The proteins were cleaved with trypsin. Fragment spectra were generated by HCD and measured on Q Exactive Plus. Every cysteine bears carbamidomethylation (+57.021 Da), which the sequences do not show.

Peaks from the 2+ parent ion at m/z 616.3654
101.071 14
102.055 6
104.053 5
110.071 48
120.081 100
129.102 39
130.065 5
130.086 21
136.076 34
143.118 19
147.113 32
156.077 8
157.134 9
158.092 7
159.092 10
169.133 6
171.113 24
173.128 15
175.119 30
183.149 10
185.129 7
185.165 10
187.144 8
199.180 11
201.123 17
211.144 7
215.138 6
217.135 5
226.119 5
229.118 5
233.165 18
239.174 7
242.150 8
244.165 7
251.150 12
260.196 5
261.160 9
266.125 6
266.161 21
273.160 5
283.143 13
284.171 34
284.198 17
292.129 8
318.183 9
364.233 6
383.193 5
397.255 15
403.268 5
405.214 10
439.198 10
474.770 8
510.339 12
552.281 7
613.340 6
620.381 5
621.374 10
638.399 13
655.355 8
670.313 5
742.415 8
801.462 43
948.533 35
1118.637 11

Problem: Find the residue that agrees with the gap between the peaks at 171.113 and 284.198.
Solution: Between the peaks lies a gap of 113.085, matching leucine or isoleucine (L/I), for which the residue mass is 113.084.

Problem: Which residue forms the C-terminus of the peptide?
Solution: Lysine, i.e. K.

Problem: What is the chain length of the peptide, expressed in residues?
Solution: Length: 10 residues.

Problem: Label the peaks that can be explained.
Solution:
101.071 → imm Q
110.071 → imm H
120.081 → imm F
129.102 → y1-18
130.086 → y1-17
136.076 → imm Y
143.118 → a2
147.113 → y1
171.113 → b2
233.165 → LF-28 internal
242.150 → QL internal
251.150 → LH internal
261.160 → LF internal
266.161 → y2-18
284.171 → y2
284.198 → b3
292.129 → YQ internal
318.183 → GLF internal
364.233 → LLH internal
397.255 → y3
405.214 → YQL internal
439.198 → FYQ internal
474.770 → y7(2+)
510.339 → y4
552.281 → LFYQ internal
621.374 → y5-17
638.399 → y5
801.462 → y6
948.533 → y7
1118.637 → y9

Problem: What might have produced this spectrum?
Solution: LGLFYQLLHK (0.99)

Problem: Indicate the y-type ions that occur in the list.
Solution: y1, y2, y3, y4, y5, y6, y7 and y9.

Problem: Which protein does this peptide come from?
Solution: 2-hydroxyacyl-CoA lyase 2 (ILVBL, A1L0T0), residues 36 to 45.